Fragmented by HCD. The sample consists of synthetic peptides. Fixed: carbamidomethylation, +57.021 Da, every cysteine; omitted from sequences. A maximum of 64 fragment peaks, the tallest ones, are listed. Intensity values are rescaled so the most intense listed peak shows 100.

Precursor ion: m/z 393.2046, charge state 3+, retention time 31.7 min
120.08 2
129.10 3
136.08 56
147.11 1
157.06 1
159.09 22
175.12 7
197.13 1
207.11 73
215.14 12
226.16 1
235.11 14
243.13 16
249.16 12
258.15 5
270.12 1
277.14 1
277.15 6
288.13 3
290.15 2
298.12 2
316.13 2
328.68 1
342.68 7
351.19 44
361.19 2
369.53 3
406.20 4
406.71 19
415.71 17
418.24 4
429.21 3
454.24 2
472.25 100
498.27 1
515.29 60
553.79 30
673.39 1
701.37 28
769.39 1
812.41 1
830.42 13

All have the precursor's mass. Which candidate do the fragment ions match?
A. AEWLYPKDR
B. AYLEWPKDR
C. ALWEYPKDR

It's B: AYLEWPKDR. Matched ions (b and y): 6 for A, 12 for B and 6 for C.

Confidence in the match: 0.99
Ion assignments: imm(Y) 136.08, imm(W) 159.09, y1 175.12, a2 207.11, internal-LE-28 215.14, internal-PK 226.16, b2 235.11, internal-LE 243.13, internal-YL-28 249.16, y4^2+ 258.15, internal-YL 277.15, internal-EW-28 288.13, y2 290.15, internal-EW-18 298.12, internal-EW 316.13, y5-17^2+ 342.68, y5^2+ 351.19, y8^3+ 369.53, internal-YLE 406.20, y6-18^2+ 406.71, y6^2+ 415.71, y3 418.24, internal-LEW 429.21, y7^2+ 472.25, y4-17 498.27, y4 515.29, y8^2+ 553.79, y5 701.37, y6-18 812.41, y6 830.42